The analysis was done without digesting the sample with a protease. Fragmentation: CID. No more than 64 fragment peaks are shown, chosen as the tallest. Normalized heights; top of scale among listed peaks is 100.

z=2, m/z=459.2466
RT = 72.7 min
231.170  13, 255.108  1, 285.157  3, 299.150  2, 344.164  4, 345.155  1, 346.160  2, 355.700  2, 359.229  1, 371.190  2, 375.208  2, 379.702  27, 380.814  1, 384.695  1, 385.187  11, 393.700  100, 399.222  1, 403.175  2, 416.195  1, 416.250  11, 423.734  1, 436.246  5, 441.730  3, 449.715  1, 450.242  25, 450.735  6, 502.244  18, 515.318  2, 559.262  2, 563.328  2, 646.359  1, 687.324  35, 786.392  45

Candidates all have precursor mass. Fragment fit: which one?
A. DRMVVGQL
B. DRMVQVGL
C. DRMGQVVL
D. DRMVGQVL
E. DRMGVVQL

Best fit: D

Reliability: firm, 99%
Annotated peaks: y2 = 231.170 | y3 = 359.229 | y4 = 416.250 | y5 = 515.318 | y6 = 646.359 | b3 = 403.175 | b4 = 502.244 | b5 = 559.262 | b6 = 687.324 | b6(2+) = 344.164 | b7 = 786.392 | b7(2+) = 393.700 | y4-NH3 = 399.222 | b2-NH3 = 255.108 | b7-H2O(2+) = 384.695 | b7-NH3(2+) = 385.187 | parent-H2O(2+) = 450.242 | parent-NH3(2+) = 450.735 | internal-VGQ = 285.157 | internal-MVGQ = 416.195